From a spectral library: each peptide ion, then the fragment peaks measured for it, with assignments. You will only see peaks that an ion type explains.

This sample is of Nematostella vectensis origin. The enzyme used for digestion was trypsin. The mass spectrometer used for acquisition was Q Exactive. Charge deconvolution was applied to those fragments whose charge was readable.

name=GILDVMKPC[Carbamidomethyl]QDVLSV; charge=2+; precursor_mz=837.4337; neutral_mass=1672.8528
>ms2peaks
118.086	22 [y1]
143.118	79 [a2]
171.113	71 [b2]
187.108	100 [y2-H2O]
205.118	88 [y2]
284.197	40 [b3]
300.191	19 [y3-H2O]
318.201	22 [y3]
328.186	33 [LDV internal]
386.150	19 [PC[Carbamidomethyl]Q internal]
399.224	61 [b4]
470.300	34 [a5]
498.294	66 [b5]
501.175	59 [PC[Carbamidomethyl]QD internal]
600.241	40 [PC[Carbamidomethyl]QDV internal]
917.442	26 [y8]
1045.522	26 [y9]
1176.578	28 [y10]
1257.598	77 [b11]
1356.669	87 [b12]
END
Confidence: firm, 99%

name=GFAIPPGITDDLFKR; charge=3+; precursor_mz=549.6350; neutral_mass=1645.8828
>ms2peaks
120.081	21 [imm(F)]
155.081	5 [PG internal]
175.119	6 [y1]
177.102	20 [a2]
205.097	28 [b2]
252.134	1 [PPG internal]
268.166	2 [PGI internal]
276.134	24 [b3]
365.218	1 [IPPG internal]
450.284	1 [y3]
504.278	1 [y8²⁺]
563.367	5 [y4]
572.316	1 [y10-H2O²⁺]
678.395	4 [y5]
793.420	2 [y6]
894.466	9 [y7]
1064.573	8 [y9]
1161.627	42 [y10]
1240.664	4 [y11-H2O]
1258.678	100 [y11]
END
Confidence: firm, 99%